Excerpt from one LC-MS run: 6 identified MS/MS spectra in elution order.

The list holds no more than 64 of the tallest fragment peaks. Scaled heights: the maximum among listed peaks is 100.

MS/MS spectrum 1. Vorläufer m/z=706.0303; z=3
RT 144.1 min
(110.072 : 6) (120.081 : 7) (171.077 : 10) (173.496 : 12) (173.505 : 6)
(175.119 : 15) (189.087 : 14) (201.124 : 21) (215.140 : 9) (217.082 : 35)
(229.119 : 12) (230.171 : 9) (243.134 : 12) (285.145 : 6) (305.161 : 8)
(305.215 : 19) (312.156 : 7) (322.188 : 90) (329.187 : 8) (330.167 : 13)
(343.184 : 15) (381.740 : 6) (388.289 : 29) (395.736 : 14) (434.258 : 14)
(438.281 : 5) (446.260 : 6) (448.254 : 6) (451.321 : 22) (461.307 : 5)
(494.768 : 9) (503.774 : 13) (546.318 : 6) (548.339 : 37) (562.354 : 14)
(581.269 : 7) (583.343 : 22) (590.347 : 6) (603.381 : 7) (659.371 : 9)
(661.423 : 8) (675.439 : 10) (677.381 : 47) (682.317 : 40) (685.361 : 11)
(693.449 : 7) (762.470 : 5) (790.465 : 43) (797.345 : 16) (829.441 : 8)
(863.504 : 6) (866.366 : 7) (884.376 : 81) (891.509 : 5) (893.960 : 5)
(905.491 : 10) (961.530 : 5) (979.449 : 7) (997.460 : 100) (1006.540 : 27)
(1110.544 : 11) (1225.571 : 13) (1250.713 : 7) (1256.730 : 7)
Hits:
- TDLEK[TMTpro]DIISDTSGDFR: secure, 99%
Mods: a TMTpro tag on K5 | Mass error: +1.6 ppm | Bond coverage: 12 of 15 | Organism: Mus musculus
Peak labels:
(110.072 : 6)(none) (120.081 : 7)(imm. F) (171.077 : 10)(none) (173.496 : 12)(none) (173.505 : 6)(none)
(175.119 : 15)(y1) (189.087 : 14)(a2) (201.124 : 21)(internal IS) (215.140 : 9)(internal LE-CO) (217.082 : 35)(b2)
(229.119 : 12)(internal DL) (230.171 : 9)(none) (243.134 : 12)(internal LE) (285.145 : 6)(none) (305.161 : 8)(y2-NH3)
(305.215 : 19)(whole tag) (312.156 : 7)(b3-H2O) (322.188 : 90)(y2) (329.187 : 8)(none) (330.167 : 13)(b3)
(343.184 : 15)(none) (381.740 : 6)(none) (388.289 : 29)(none) (395.736 : 14)(none) (434.258 : 14)(none)
(438.281 : 5)(none) (446.260 : 6)(b5 2+) (448.254 : 6)(none) (451.321 : 22)(none) (461.307 : 5)(none)
(494.768 : 9)(b6-H2O 2+) (503.774 : 13)(b6 2+) (546.318 : 6)(none) (548.339 : 37)(internal K[TMTpro]D) (562.354 : 14)(internal EK[TMTpro])
(581.269 : 7)(y5) (583.343 : 22)(none) (590.347 : 6)(none) (603.381 : 7)(none) (659.371 : 9)(internal EK[TMTpro]D-H2O)
(661.423 : 8)(internal K[TMTpro]DI) (675.439 : 10)(internal LEK[TMTpro]) (677.381 : 47)(internal EK[TMTpro]D) (682.317 : 40)(y6) (685.361 : 11)(none)
(693.449 : 7)(none) (762.470 : 5)(none) (790.465 : 43)(internal DLEK[TMTpro]) (797.345 : 16)(y7) (829.441 : 8)(y12 2+)
(863.504 : 6)(none) (866.366 : 7)(y8-H2O) (884.376 : 81)(y8) (891.509 : 5)(b5) (893.960 : 5)(y13 2+)
(905.491 : 10)(none) (961.530 : 5)(none) (979.449 : 7)(y9-H2O) (997.460 : 100)(y9) (1006.540 : 27)(b6)
(1110.544 : 11)(y10) (1225.571 : 13)(y11) (1250.713 : 7)(none) (1256.730 : 7)(none)

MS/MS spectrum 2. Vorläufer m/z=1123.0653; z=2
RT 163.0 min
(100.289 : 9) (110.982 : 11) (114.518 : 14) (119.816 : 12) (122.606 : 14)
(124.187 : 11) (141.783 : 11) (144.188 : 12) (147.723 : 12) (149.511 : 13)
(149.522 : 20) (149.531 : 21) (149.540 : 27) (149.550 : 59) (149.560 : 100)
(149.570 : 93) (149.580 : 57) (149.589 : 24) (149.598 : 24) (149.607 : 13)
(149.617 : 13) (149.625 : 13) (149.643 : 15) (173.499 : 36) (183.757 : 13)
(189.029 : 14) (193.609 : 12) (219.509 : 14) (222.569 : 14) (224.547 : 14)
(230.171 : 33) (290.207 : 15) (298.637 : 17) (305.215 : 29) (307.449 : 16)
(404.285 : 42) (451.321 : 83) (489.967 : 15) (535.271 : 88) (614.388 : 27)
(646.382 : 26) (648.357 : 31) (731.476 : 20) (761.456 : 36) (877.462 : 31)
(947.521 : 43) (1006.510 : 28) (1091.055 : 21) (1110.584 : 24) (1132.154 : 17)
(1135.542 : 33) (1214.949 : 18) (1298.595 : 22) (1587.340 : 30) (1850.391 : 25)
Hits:
- [TMTpro]-DDITQEEYGEFYK[TMTpro]: secure, 99%
Mods: a TMTpro tag on the N-terminus and a TMTpro tag on K13 | Mass error: +3.4 ppm | Bond coverage: 9 of 12 | Organism: Mus musculus
Peak labels:
(100.289 : 9)(none) (110.982 : 11)(none) (114.518 : 14)(none) (119.816 : 12)(none) (122.606 : 14)(none)
(124.187 : 11)(none) (141.783 : 11)(none) (144.188 : 12)(none) (147.723 : 12)(none) (149.511 : 13)(none)
(149.522 : 20)(none) (149.531 : 21)(none) (149.540 : 27)(none) (149.550 : 59)(none) (149.560 : 100)(none)
(149.570 : 93)(none) (149.580 : 57)(none) (149.589 : 24)(none) (149.598 : 24)(none) (149.607 : 13)(none)
(149.617 : 13)(none) (149.625 : 13)(none) (149.643 : 15)(none) (173.499 : 36)(none) (183.757 : 13)(none)
(189.029 : 14)(none) (193.609 : 12)(none) (219.509 : 14)(none) (222.569 : 14)(none) (224.547 : 14)(none)
(230.171 : 33)(none) (290.207 : 15)(none) (298.637 : 17)(none) (305.215 : 29)(whole tag) (307.449 : 16)(none)
(404.285 : 42)(none) (451.321 : 83)(y1) (489.967 : 15)(none) (535.271 : 88)(b2) (614.388 : 27)(y2)
(646.382 : 26)(none) (648.357 : 31)(b3) (731.476 : 20)(none) (761.456 : 36)(y3) (877.462 : 31)(b5)
(947.521 : 43)(y5) (1006.510 : 28)(b6) (1091.055 : 21)(none) (1110.584 : 24)(y6) (1132.154 : 17)(none)
(1135.542 : 33)(b7) (1214.949 : 18)(none) (1298.595 : 22)(none) (1587.340 : 30)(none) (1850.391 : 25)(none)

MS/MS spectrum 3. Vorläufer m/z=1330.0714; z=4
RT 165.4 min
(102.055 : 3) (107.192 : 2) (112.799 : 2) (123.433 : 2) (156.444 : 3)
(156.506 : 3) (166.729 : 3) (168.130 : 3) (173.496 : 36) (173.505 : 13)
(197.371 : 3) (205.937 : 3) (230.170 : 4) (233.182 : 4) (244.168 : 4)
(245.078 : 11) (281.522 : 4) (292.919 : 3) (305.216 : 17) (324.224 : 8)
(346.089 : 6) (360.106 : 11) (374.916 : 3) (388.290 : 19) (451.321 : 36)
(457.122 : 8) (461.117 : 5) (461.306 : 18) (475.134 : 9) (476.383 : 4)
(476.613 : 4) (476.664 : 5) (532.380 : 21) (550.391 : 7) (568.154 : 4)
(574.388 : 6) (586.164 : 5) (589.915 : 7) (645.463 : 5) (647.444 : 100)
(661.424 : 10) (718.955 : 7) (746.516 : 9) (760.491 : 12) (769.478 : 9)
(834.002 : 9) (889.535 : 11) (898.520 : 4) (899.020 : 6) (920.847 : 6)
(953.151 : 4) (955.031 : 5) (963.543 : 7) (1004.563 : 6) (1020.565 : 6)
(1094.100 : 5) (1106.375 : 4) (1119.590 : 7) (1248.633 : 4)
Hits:
- VK[TMTpro]LDEDDEDDDEDDEDDEDDDDDDFDEEETEEK[TMTpro]VPVK[TMTpro]: secure, 99%
Mods: a TMTpro tag on K2, a TMTpro tag on K33 and a TMTpro tag on K37 | Mass error: -0.5 ppm | Bond coverage: 18 of 36 | Organism: Mus musculus
Peak labels:
(102.055 : 3)(imm. E) (107.192 : 2)(none) (112.799 : 2)(none) (123.433 : 2)(none) (156.444 : 3)(none)
(156.506 : 3)(none) (166.729 : 3)(none) (168.130 : 3)(none) (173.496 : 36)(none) (173.505 : 13)(none)
(197.371 : 3)(none) (205.937 : 3)(none) (230.170 : 4)(none) (233.182 : 4)(none) (244.168 : 4)(none)
(245.078 : 11)(internal DE) (281.522 : 4)(none) (292.919 : 3)(none) (305.216 : 17)(whole tag) (324.224 : 8)(y3 2+)
(346.089 : 6)(internal DDD) (360.106 : 11)(internal DED) (374.916 : 3)(none) (388.290 : 19)(none) (451.321 : 36)(y1)
(457.122 : 8)(none) (461.117 : 5)(internal DDDD) (461.306 : 18)(none) (475.134 : 9)(internal DEDD) (476.383 : 4)(none)
(476.613 : 4)(none) (476.664 : 5)(none) (532.380 : 21)(b2) (550.391 : 7)(y2) (568.154 : 4)(none)
(574.388 : 6)(none) (586.164 : 5)(none) (589.915 : 7)(y5 2+) (645.463 : 5)(b3) (647.444 : 100)(y3)
(661.424 : 10)(internal K[TMTpro]LD) (718.955 : 7)(y7 2+) (746.516 : 9)(y4) (760.491 : 12)(b4) (769.478 : 9)(y8 2+)
(834.002 : 9)(y9 2+) (889.535 : 11)(b5) (898.520 : 4)(y10 2+) (899.020 : 6)(y10 2+ isotope) (920.847 : 6)(none)
(953.151 : 4)(none) (955.031 : 5)(none) (963.543 : 7)(none) (1004.563 : 6)(b6) (1020.565 : 6)(y12 2+)
(1094.100 : 5)(y13 2+) (1106.375 : 4)(none) (1119.590 : 7)(b7) (1248.633 : 4)(b8)

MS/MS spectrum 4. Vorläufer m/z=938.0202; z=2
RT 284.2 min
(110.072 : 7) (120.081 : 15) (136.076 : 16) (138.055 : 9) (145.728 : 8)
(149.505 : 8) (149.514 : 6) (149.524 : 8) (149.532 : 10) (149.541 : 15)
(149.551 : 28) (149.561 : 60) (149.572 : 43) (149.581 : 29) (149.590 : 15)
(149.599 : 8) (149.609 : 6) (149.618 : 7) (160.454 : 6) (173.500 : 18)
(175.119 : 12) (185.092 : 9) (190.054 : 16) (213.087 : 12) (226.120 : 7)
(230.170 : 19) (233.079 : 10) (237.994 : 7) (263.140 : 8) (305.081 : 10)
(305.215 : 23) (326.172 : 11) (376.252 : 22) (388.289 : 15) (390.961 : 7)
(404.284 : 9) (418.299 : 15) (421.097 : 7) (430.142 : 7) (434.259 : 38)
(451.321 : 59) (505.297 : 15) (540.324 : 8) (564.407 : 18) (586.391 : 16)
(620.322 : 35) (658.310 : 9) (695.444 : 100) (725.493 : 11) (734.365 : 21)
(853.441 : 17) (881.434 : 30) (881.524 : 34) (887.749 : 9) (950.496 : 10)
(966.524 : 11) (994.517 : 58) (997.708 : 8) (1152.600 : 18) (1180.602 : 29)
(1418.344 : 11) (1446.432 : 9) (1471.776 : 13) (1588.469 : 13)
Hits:
- [TMTpro]-EAN[Deamidated]NFLWPFK[TMTpro]: secure, 98%
Mods: a TMTpro tag on the N-terminus, deamidation on N3 and a TMTpro tag on K10 | Mass error: +1.9 ppm | Bond coverage: 8 of 9 | Organism: Mus musculus
Peak labels:
(110.072 : 7)(none) (120.081 : 15)(imm. F) (136.076 : 16)(none) (138.055 : 9)(none) (145.728 : 8)(none)
(149.505 : 8)(none) (149.514 : 6)(none) (149.524 : 8)(none) (149.532 : 10)(none) (149.541 : 15)(none)
(149.551 : 28)(none) (149.561 : 60)(none) (149.572 : 43)(none) (149.581 : 29)(none) (149.590 : 15)(none)
(149.599 : 8)(none) (149.609 : 6)(none) (149.618 : 7)(none) (160.454 : 6)(none) (173.500 : 18)(none)
(175.119 : 12)(none) (185.092 : 9)(none) (190.054 : 16)(none) (213.087 : 12)(none) (226.120 : 7)(none)
(230.170 : 19)(none) (233.079 : 10)(none) (237.994 : 7)(none) (263.140 : 8)(none) (305.081 : 10)(none)
(305.215 : 23)(whole tag) (326.172 : 11)(none) (376.252 : 22)(none) (388.289 : 15)(none) (390.961 : 7)(none)
(404.284 : 9)(none) (418.299 : 15)(none) (421.097 : 7)(none) (430.142 : 7)(none) (434.259 : 38)(b1)
(451.321 : 59)(y1) (505.297 : 15)(b2) (540.324 : 8)(none) (564.407 : 18)(none) (586.391 : 16)(none)
(620.322 : 35)(b3) (658.310 : 9)(none) (695.444 : 100)(y3) (725.493 : 11)(none) (734.365 : 21)(b4)
(853.441 : 17)(a5) (881.434 : 30)(b5) (881.524 : 34)(y4) (887.749 : 9)(none) (950.496 : 10)(none)
(966.524 : 11)(a6) (994.517 : 58)(b6) (997.708 : 8)(none) (1152.600 : 18)(a7) (1180.602 : 29)(b7)
(1418.344 : 11)(none) (1446.432 : 9)(none) (1471.776 : 13)(none) (1588.469 : 13)(none)

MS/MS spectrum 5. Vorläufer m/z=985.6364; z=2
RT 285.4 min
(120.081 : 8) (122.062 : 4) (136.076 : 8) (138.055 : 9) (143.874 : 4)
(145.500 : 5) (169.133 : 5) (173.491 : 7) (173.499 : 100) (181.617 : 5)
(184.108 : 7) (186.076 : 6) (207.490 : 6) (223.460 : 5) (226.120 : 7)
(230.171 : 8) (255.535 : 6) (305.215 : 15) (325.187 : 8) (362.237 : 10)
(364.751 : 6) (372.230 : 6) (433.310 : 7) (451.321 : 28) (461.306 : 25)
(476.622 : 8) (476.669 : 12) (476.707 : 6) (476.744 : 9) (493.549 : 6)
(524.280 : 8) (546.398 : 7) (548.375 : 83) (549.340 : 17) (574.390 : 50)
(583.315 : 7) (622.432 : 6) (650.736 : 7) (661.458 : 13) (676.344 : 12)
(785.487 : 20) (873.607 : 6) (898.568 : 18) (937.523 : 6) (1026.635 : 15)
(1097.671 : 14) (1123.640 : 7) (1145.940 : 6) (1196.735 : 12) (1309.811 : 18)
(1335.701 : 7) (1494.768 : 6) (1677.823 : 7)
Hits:
- [TMTpro]-GVLPNIQAVLLPK[TMTpro]: secure, 99%
Mods: a TMTpro tag on the N-terminus and a TMTpro tag on K13 | Mass error: -0.1 ppm | Bond coverage: 11 of 12
Peak labels:
(120.081 : 8)(none) (122.062 : 4)(none) (136.076 : 8)(none) (138.055 : 9)(none) (143.874 : 4)(none)
(145.500 : 5)(none) (169.133 : 5)(none) (173.491 : 7)(none) (173.499 : 100)(none) (181.617 : 5)(none)
(184.108 : 7)(none) (186.076 : 6)(none) (207.490 : 6)(none) (223.460 : 5)(none) (226.120 : 7)(none)
(230.171 : 8)(none) (255.535 : 6)(none) (305.215 : 15)(whole tag) (325.187 : 8)(internal LPN) (362.237 : 10)(b1)
(364.751 : 6)(none) (372.230 : 6)(none) (433.310 : 7)(a2) (451.321 : 28)(y1) (461.306 : 25)(b2)
(476.622 : 8)(none) (476.669 : 12)(none) (476.707 : 6)(none) (476.744 : 9)(none) (493.549 : 6)(none)
(524.280 : 8)(none) (546.398 : 7)(a3) (548.375 : 83)(y2) (549.340 : 17)(none) (574.390 : 50)(b3)
(583.315 : 7)(none) (622.432 : 6)(none) (650.736 : 7)(none) (661.458 : 13)(y3) (676.344 : 12)(none)
(785.487 : 20)(b5) (873.607 : 6)(y5) (898.568 : 18)(b6) (937.523 : 6)(none) (1026.635 : 15)(b7)
(1097.671 : 14)(b8) (1123.640 : 7)(none) (1145.940 : 6)(none) (1196.735 : 12)(b9) (1309.811 : 18)(b10)
(1335.701 : 7)(none) (1494.768 : 6)(none) (1677.823 : 7)(none)

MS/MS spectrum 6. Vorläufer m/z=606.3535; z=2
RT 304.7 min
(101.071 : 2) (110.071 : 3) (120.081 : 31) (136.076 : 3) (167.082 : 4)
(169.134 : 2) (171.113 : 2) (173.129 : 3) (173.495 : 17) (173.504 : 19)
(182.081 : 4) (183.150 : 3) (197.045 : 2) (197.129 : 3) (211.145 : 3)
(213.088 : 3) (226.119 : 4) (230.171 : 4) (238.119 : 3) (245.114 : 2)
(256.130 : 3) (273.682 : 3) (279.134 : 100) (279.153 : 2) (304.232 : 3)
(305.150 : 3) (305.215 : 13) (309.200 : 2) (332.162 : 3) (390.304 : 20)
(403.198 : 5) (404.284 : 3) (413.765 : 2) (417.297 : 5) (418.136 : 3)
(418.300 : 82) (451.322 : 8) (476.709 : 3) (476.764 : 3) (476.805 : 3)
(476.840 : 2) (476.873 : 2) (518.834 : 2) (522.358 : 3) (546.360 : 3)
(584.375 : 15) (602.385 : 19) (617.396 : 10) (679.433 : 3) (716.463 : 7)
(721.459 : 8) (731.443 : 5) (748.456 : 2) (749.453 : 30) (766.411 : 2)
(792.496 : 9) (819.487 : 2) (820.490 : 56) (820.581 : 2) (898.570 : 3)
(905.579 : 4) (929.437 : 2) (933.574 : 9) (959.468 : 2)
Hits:
- [TMTpro]-LPSFAIPY: secure, 98%
Mods: a TMTpro tag on the N-terminus | Mass error: +0.2 ppm | Bond coverage: 6 of 7 | Organism: Mus musculus
Peak labels:
(101.071 : 2)(none) (110.071 : 3)(none) (120.081 : 31)(imm. F) (136.076 : 3)(imm. Y) (167.082 : 4)(none)
(169.134 : 2)(none) (171.113 : 2)(none) (173.129 : 3)(none) (173.495 : 17)(none) (173.504 : 19)(none)
(182.081 : 4)(y1) (183.150 : 3)(internal IP-CO) (197.045 : 2)(none) (197.129 : 3)(none) (211.145 : 3)(internal IP)
(213.088 : 3)(none) (226.119 : 4)(none) (230.171 : 4)(none) (238.119 : 3)(none) (245.114 : 2)(none)
(256.130 : 3)(none) (273.682 : 3)(none) (279.134 : 100)(y2) (279.153 : 2)(none) (304.232 : 3)(none)
(305.150 : 3)(none) (305.215 : 13)(whole tag) (309.200 : 2)(none) (332.162 : 3)(internal PSF) (390.304 : 20)(a1)
(403.198 : 5)(internal PSFA) (404.284 : 3)(none) (413.765 : 2)(none) (417.297 : 5)(none) (418.136 : 3)(none)
(418.300 : 82)(b1) (451.322 : 8)(none) (476.709 : 3)(none) (476.764 : 3)(none) (476.805 : 3)(none)
(476.840 : 2)(none) (476.873 : 2)(none) (518.834 : 2)(none) (522.358 : 3)(none) (546.360 : 3)(none)
(584.375 : 15)(b3-H2O) (602.385 : 19)(b3) (617.396 : 10)(none) (679.433 : 3)(none) (716.463 : 7)(none)
(721.459 : 8)(a4) (731.443 : 5)(b4-H2O) (748.456 : 2)(none) (749.453 : 30)(b4) (766.411 : 2)(none)
(792.496 : 9)(a5) (819.487 : 2)(none) (820.490 : 56)(b5) (820.581 : 2)(none) (898.570 : 3)(none)
(905.579 : 4)(a6) (929.437 : 2)(none) (933.574 : 9)(b6) (959.468 : 2)(none)

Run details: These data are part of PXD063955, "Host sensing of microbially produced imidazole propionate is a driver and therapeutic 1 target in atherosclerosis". The sample was obtained from Mus musculus. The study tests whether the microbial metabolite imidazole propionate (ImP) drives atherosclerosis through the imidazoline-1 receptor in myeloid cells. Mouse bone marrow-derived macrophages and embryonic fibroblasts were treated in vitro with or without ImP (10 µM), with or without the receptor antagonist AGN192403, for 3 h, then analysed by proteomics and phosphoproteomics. Digested with trypsin. These are HCD spectra acquired on Orbitrap Fusion.